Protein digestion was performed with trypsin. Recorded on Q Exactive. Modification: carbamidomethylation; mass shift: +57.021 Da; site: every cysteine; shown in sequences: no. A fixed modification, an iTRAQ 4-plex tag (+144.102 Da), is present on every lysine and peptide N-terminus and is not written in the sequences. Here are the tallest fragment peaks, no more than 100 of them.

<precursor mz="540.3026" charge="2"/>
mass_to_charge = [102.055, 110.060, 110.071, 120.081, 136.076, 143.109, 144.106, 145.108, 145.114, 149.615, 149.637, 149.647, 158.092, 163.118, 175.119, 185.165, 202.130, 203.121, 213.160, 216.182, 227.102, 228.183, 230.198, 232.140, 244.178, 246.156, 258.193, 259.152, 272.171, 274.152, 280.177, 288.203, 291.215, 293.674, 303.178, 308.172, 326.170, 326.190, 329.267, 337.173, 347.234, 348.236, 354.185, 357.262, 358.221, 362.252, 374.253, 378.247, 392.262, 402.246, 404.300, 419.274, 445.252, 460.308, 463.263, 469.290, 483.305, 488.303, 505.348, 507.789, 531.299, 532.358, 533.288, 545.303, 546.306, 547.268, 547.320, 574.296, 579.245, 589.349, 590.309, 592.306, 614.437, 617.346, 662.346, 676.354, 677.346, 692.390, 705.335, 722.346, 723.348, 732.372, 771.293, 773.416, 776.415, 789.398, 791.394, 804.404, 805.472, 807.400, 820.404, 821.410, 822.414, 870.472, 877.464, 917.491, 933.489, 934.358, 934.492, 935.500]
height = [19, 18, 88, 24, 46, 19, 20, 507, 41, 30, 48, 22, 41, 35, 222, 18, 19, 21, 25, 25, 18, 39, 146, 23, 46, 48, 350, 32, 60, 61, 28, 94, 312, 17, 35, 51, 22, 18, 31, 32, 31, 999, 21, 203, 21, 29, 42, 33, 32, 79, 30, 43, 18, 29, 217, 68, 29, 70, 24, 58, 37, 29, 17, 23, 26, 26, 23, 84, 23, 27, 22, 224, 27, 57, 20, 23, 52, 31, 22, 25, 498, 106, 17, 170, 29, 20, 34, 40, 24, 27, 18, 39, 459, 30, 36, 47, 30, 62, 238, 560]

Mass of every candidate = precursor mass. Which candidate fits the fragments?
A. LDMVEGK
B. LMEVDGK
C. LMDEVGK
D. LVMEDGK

LVMEDGK, labeled D. Matched b and y fragment ions: 6 for A, 8 for B, 6 for C and 12 for D.

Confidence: near certain
Marked peaks:
102.055	immonium E
145.108	cleaved tag
230.198	a1
258.193	b1
291.215	y1
329.267	a2
348.236	y2
357.262	b2
445.252	y3-H2O
460.308	a3
463.263	y3
488.303	b3
531.299	p-H2O²⁺
574.296	y4-H2O
589.349	a4
592.306	y4
617.346	b4
705.335	y5-H2O
723.348	y5
732.372	b5
789.398	b6
804.404	y6-H2O
822.414	y6